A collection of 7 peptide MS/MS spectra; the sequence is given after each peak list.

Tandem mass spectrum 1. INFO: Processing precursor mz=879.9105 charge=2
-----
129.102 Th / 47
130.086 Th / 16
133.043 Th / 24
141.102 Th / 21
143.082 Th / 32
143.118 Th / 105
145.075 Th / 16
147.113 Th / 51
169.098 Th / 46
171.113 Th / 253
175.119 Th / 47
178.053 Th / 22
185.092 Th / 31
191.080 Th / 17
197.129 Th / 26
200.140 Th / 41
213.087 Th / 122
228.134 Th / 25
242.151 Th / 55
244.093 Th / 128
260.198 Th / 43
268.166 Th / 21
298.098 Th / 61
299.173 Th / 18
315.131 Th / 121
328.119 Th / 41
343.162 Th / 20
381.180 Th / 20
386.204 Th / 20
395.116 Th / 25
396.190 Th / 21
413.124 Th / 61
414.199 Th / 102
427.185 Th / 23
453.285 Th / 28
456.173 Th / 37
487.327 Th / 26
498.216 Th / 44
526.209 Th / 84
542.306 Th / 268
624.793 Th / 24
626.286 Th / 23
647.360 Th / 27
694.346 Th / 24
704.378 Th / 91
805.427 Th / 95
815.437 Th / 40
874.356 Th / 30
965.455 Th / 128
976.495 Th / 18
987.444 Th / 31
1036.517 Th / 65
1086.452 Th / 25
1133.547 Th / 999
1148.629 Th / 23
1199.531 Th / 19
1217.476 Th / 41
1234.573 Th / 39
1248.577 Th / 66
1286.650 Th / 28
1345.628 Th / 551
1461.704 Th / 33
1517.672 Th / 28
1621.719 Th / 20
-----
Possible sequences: {"VAAGDPDPAC[Carbamidomethyl]TGC[Carbamidomethyl]GGILK": "99%"}
Mass error: -0.7 ppm
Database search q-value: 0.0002
Species: Streptomyces rimosus
Neutral mass: 1757.806 Da
Ion assignments: y1-H2O+ 129.10; y1-NH3+ 130.09; Imm-C(cam) 133.04; internal PA-CO 141.10; internal AA 143.08; a2+ 143.12; y1+ 147.11; internal PA 169.10; b2+ 171.11; internal DP-CO 185.09; internal DP 213.09; internal GGI 228.13; b3+ 242.15; internal AGD 244.09; y2+ 260.20; b4+ 299.17; internal AAGD 315.13; internal PDPA 381.18; a5+ 386.20; b5-H2O+ 396.19; b5+ 414.20; y5+ 487.33; y12++ 624.79; b7+ 626.29; y6+ 647.36; y7+ 704.38; y8+ 805.43; y9+ 965.46; y11+ 1133.55; y12+ 1248.58; y13+ 1345.63; y15+ 1517.67

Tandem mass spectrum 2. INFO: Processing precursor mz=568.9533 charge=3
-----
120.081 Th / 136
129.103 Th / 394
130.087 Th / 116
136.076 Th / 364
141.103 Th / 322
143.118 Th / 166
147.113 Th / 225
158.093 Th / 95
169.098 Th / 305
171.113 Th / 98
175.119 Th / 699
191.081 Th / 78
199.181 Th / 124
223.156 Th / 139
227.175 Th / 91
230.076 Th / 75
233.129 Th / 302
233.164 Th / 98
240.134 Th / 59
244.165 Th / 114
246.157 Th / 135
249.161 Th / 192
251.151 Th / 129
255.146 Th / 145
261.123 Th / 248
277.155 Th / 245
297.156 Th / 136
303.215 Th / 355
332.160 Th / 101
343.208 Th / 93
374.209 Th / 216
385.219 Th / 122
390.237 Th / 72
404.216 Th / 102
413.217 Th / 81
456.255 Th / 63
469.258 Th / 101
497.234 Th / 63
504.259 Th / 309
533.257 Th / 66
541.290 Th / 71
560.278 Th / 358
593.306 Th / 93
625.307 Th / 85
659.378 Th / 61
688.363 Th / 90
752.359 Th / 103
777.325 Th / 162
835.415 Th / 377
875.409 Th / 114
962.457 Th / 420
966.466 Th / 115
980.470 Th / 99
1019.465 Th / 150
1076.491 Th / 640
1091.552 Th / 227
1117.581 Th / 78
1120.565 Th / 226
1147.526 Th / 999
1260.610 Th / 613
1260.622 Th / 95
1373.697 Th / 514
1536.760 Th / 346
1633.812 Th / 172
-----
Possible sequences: {"APYLLAGGGKDEEGAEK": "99%"}
Mass error: +0.8 ppm
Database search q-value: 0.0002
Species: Streptomyces rimosus
Neutral mass: 1703.838 Da
Ion assignments: y1-H2O+ 129.10; y1-NH3+ 130.09; Imm-Y 136.08; a2+ 141.10; y1+ 147.11; b2+ 169.10; internal LL-CO 199.18; internal LL 227.18; internal PY-CO 233.13; internal YL-CO 249.16; internal PY 261.12; internal YL 277.16; b3+ 332.16; internal PYL 374.21; internal YLL 390.24; y4+ 404.22; b10-NH3++ 456.26; y5+ 533.26; y7+ 777.33; y10+ 1019.47; y11+ 1076.49; y12+ 1147.53; y13+ 1260.61; y14+ 1373.70; y15+ 1536.76; y16+ 1633.81

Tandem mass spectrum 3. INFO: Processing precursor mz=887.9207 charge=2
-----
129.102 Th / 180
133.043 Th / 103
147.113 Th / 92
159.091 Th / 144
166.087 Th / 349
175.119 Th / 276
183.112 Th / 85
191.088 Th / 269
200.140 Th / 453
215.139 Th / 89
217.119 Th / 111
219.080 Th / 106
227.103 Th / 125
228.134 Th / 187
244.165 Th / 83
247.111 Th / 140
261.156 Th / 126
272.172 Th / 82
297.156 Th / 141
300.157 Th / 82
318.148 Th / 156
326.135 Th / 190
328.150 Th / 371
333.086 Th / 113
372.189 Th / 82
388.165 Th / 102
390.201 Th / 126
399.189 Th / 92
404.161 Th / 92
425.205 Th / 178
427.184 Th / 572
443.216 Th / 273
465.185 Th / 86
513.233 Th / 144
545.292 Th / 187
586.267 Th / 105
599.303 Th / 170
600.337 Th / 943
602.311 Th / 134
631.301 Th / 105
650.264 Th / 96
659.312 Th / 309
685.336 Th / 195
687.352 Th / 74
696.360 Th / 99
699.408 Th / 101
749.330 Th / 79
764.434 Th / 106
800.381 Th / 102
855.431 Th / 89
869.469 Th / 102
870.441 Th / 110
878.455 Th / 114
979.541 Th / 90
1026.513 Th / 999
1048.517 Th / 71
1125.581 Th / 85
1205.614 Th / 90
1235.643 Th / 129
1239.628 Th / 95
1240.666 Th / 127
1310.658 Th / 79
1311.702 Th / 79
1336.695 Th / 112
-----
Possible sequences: {"VM[Oxidation]AM[Oxidation]ANVPDDVPIENK": "99%"}
Mass error: -0.5 ppm
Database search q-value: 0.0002
Species: Streptomyces rimosus
Neutral mass: 1773.827 Da
Ion assignments: y1-H2O+ 129.10; y1+ 147.11; b2-CH4SO+ 183.11; b2+ 247.11; y2+ 261.16; b3+ 318.15; y3-H2O+ 372.19; y3+ 390.20; internal AM[Oxidation]AN 404.16; internal VPDD 427.18; b4+ 465.19; b6-CH4SO+ 586.27; y5+ 600.34; b6+ 650.26; b7-CH4SO+ 685.34; y6+ 699.41; b7+ 749.33; y9+ 1026.51; y10+ 1125.58; y11+ 1239.63; y12+ 1310.66

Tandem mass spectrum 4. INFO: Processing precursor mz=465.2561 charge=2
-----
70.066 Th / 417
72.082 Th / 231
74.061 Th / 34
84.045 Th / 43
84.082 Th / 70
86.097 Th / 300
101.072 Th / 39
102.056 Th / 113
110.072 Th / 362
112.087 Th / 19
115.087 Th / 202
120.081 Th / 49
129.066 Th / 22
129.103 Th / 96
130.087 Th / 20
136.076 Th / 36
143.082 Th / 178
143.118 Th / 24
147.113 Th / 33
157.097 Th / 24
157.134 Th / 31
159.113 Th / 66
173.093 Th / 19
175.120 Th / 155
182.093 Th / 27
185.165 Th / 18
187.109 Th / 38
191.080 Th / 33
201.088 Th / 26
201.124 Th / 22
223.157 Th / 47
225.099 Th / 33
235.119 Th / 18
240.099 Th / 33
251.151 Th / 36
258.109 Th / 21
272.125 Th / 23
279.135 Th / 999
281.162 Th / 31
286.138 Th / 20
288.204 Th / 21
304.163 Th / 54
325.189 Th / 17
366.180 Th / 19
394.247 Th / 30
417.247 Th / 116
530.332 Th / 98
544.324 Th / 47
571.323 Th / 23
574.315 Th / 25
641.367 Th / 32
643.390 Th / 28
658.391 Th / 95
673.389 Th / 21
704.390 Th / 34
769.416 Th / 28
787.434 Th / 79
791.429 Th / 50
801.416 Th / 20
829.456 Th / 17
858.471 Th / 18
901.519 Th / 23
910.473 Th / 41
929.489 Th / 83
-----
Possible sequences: {"AAEQILER": "99%"}
Mass error: -0.2 ppm
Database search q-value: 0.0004
Species: Streptomyces rimosus
Neutral mass: 928.498 Da
Ion assignments: Imm-E-H2O 84.05; Imm-L/I 86.10; Imm-Q 101.07; Imm-E 102.06; Imm-R-NH3 112.09; a2+ 115.09; b2+ 143.08; y1+ 175.12; b3+ 272.13; y2+ 304.16; y3+ 417.25; y4+ 530.33; y5-NH3+ 641.37; y5+ 658.39; y6-H2O+ 769.42; y6+ 787.43; y7+ 858.47

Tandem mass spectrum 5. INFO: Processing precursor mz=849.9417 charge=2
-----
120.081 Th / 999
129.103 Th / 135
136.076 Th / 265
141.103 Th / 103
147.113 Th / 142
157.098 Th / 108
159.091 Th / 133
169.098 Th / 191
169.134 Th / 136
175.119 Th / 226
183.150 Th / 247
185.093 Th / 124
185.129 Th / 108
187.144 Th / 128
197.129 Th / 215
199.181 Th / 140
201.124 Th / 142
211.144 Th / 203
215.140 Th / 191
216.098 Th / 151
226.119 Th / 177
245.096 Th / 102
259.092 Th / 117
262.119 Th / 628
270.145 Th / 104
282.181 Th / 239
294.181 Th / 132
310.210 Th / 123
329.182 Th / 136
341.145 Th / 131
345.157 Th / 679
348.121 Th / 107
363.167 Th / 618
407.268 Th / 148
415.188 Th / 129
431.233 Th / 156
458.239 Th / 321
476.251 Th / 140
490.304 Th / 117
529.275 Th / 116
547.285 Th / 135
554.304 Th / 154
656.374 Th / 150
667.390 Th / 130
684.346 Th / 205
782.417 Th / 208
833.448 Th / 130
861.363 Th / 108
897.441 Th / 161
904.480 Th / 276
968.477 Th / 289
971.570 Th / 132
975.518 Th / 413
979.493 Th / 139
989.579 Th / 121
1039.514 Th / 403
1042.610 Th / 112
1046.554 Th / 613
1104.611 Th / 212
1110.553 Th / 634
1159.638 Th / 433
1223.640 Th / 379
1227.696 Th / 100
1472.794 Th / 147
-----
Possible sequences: {"FNTLLAAADDLM[Oxidation]LFK": "99%"}
Mass error: -0.6 ppm
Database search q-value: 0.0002
Species: Streptomyces rimosus
Neutral mass: 1697.869 Da
Ion assignments: Imm-F 120.08; y1-H2O+ 129.10; y1+ 147.11; internal LA 185.13; internal TL-CO 187.14; internal TL-H2O 197.13; internal TL 215.14; internal NT 216.10; b2-NH3+ 245.10; b2+ 262.12; y2+ 294.18; internal NTL 329.18; b3-H2O+ 345.16; b3+ 363.17; y3+ 407.27; b4-H2O+ 458.24; b4+ 476.25; y4-CH4SO+ 490.30; y4+ 554.30; y5+ 667.39; y6+ 782.42; y7-CH4SO+ 833.45; y7+ 897.44; y8-CH4SO+ 904.48; y8+ 968.48; y9-CH4SO+ 975.52; y9+ 1039.51; y10-CH4SO+ 1046.55; y10+ 1110.55; y11-CH4SO+ 1159.64; y11+ 1223.64

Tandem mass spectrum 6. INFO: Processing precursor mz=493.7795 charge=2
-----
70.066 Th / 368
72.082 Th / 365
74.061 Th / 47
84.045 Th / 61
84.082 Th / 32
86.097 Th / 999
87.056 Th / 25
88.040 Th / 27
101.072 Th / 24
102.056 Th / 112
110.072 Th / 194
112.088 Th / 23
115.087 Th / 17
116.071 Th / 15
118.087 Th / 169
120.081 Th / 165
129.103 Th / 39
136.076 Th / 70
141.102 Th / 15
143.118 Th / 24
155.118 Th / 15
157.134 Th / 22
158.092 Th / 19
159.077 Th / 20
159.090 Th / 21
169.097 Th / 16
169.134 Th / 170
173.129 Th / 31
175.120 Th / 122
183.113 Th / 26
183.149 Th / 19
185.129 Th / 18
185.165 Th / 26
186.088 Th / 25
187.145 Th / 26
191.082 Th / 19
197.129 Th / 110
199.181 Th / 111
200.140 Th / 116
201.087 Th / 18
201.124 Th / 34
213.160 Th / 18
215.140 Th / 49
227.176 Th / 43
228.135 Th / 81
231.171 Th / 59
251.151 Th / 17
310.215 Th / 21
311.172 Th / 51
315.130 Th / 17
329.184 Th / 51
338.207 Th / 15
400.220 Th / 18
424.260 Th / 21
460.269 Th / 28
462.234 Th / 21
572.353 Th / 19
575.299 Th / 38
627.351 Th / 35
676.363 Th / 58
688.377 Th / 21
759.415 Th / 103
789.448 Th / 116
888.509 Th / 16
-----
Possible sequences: {"NITLNAELV": "99%"}
Mass error: +0.0 ppm
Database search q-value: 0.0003
Species: Streptomyces rimosus
Neutral mass: 985.544 Da
Ion assignments: Imm-V 72.08; Imm-T 74.06; Imm-E-H2O 84.05; Imm-L/I 86.10; a1+ 87.06; Imm-E 102.06; y1+ 118.09; internal NA-CO 158.09; internal NA 186.09; internal IT-CO 187.15; internal IT-H2O 197.13; a2+ 200.14; internal AE 201.09; y2-H2O+ 213.16; internal IT 215.14; b2+ 228.14; y2+ 231.17; b3-H2O+ 311.17; internal NAE 315.13; b3+ 329.18; internal TLNA 400.22; b4-H2O+ 424.26; b6+ 627.35

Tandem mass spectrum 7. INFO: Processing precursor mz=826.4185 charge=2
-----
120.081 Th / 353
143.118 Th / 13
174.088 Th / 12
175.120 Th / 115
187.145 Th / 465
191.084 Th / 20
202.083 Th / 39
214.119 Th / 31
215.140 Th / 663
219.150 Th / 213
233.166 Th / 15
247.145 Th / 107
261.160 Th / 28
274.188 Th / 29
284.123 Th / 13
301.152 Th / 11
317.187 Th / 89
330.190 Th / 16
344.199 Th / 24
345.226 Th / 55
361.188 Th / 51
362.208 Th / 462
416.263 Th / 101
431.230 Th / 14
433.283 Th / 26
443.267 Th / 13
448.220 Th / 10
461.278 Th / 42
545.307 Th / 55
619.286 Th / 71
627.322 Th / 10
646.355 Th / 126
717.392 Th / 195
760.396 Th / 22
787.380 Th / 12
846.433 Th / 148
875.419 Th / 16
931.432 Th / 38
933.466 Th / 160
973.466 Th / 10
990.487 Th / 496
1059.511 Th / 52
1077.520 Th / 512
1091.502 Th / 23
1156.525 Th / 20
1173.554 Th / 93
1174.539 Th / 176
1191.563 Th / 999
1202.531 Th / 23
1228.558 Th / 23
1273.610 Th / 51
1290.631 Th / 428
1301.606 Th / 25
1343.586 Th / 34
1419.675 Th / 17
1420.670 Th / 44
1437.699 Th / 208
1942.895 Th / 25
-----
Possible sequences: {"TLFVNSGSEATEAAVR": "99%"}
Mass error: +0.7 ppm
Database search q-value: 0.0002
Species: Streptomyces rimosus
Neutral mass: 1650.822 Da
Ion assignments: Imm-F 120.08; internal NS-CO 174.09; y1+ 175.12; a2+ 187.15; internal NS 202.08; internal VN 214.12; b2+ 215.14; internal FV-CO 219.15; internal LF-CO 233.17; internal FV 247.15; internal LF 261.16; y2+ 274.19; internal VNS 301.15; b3-H2O+ 344.20; y3+ 345.23; internal FVN 361.19; b3+ 362.21; y4+ 416.26; a4+ 433.28; b4-H2O+ 443.27; internal FVNS 448.22; b4+ 461.28; y5+ 545.31; y6+ 646.36; y7+ 717.39; y8+ 846.43; y9+ 933.47; y10-NH3+ 973.47; y10+ 990.49; y11-H2O+ 1059.51; y11+ 1077.52; y12-H2O+ 1173.55; y12-NH3+ 1174.54; y12+ 1191.56; y13-NH3+ 1273.61; y13+ 1290.63; y14-NH3+ 1420.67; y14+ 1437.70

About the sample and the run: Species of origin: Streptomyces rimosus subsp. rimosus. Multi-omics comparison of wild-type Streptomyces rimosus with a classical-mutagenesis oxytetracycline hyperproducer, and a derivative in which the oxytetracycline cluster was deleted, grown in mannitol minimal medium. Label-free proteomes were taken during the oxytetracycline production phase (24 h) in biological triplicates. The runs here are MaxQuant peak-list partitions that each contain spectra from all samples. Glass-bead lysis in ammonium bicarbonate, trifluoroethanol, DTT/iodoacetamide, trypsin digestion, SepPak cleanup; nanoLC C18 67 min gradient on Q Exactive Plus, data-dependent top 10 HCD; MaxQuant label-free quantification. The protease here was trypsin. Fragments with a clear isotope pattern were recalculated as singly charged ions.